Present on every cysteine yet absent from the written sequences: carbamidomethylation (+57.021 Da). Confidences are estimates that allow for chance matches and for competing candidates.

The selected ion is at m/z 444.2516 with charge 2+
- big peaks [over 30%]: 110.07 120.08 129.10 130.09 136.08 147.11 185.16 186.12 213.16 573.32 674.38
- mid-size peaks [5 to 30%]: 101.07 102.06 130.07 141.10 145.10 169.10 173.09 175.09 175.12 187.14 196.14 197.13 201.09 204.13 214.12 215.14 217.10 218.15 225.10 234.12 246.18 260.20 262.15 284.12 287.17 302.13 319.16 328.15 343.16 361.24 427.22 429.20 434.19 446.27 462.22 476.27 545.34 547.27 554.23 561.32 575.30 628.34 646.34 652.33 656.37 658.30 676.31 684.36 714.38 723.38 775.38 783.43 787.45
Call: NVEVLASR
Probability correct: 95%
Modified residues: none
Chemical formula: C37H66N12O13
Mass error: +1.6 ppm
From protein: Cingulin-like protein 1 (CGNL1, Q0VF96)
Protein positions: 802-809
Precursor neutral mass: 886.489 Da
Labelled peaks:
m/z 102.06: E immonium
m/z 175.12: y1+
m/z 186.12: a2+
m/z 214.12: b2+
m/z 262.15: y2+
m/z 343.16: b3+
m/z 446.27: y4+
m/z 545.34: y5+
m/z 656.37: y6-H2O+
m/z 674.38: y6+

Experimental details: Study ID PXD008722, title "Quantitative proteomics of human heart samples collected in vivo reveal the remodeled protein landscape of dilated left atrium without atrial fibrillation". This one is from Homo sapiens. Sample details: material: right atrium biopsy; clinical group: mitral valve regurgitation; fraction: 10. The proteins underwent trypsin digestion. Instrument used: Q Exactive. Fragmentation used: HCD.